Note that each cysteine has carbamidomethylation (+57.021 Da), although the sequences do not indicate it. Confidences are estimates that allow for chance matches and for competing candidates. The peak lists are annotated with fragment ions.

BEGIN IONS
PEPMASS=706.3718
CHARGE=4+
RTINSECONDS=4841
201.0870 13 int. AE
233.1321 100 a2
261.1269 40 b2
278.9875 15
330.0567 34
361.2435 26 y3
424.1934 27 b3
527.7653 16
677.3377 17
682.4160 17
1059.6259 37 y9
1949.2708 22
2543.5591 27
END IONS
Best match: M(ox)IYSTLAEELSTTVHALALHTYTIK, probability 0.60
Measured neutral mass: 2821.458 Da

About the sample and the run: Proteins were digested with trypsin.